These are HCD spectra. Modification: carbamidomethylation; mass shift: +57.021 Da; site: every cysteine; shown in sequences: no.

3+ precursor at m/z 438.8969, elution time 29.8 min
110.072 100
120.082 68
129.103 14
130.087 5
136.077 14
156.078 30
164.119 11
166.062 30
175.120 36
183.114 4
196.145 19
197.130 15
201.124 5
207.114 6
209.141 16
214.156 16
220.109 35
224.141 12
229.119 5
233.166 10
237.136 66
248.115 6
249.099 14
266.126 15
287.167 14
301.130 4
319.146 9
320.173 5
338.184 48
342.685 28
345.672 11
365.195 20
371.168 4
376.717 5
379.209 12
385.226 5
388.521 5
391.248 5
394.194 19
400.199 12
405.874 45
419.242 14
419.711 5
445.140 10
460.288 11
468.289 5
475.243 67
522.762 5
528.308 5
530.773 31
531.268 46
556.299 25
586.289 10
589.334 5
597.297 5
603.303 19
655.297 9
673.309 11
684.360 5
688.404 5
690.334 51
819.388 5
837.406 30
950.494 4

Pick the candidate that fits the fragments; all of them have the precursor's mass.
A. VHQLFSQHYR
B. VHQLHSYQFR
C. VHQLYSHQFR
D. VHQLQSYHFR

A

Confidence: almost certain
Ions assigned:
- immonium H, 110.072
- immonium F, 120.082
- immonium Y, 136.077
- y1, 175.120
- a2, 209.141
- b2, 237.136
- int(HQ), 266.126
- int(HY), 301.130
- y2-18, 320.173
- y2, 338.184
- y5^2, 345.672
- b3, 365.195
- int(HQL), 379.209
- y9^3, 405.874
- y3, 475.243
- y8-18^2, 530.773
- y8-17^2, 531.268
- y4, 603.303
- y5-17, 673.309
- y5, 690.334
- y6-18, 819.388
- y6, 837.406
- y7, 950.494